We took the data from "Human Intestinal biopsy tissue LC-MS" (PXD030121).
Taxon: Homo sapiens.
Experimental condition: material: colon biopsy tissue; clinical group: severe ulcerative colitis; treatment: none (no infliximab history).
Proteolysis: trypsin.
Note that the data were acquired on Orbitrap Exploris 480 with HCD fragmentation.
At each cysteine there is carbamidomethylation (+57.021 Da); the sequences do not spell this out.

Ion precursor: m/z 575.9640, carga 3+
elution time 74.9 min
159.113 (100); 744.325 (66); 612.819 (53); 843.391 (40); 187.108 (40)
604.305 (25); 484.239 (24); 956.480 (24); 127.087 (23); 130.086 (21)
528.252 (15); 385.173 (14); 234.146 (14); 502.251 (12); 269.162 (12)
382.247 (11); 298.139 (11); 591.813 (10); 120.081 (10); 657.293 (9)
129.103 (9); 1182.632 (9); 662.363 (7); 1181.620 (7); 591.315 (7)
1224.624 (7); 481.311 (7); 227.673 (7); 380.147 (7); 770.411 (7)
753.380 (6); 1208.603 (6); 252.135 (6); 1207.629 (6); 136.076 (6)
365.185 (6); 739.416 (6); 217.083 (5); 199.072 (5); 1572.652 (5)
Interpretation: SVESVPK(carb)LVSEYMSK (0.90)
Monoisotopic mass: 1724.8655 Da; Precursor mass error: +2.7 ppm; Intensity explained: 90%; Cleavages seen: 10 of 14; Protein's organism: Homo sapiens; Precursor neutral mass: 1724.870 Da
Identified fragments: 159.11 [a2], 744.33 [y6], 612.82 [y10 2+], 843.39 [y7], 187.11 [b2], 604.31 [y10-NH3 2+], 484.24 [b5-H2O], 956.48 [y8], 130.09 [y1-NH3], 528.25 [y4], 385.17 [b4-H2O], 234.15 [y2], 502.25 [b5], 269.16 [int PK(carb)], 382.25 [int PK(carb)L], 298.14 [b3-H2O], 591.81 [b11-NH3 2+ isotope], 657.29 [y5], 129.10 [y1-H2O], 1182.63 [b11-NH3 isotope], 662.36 [y11 2+], 1181.62 [b11-NH3], 591.32 [b11-NH3 2+], 1224.62 [y10], 481.31 [int VPK(carb)L], 380.15 [int SEY], 770.41 [b7], 753.38 [b7-NH3], 136.08 [Imm-Y], 365.19 [y3], 217.08 [int ES], 199.07 [int ES-H2O]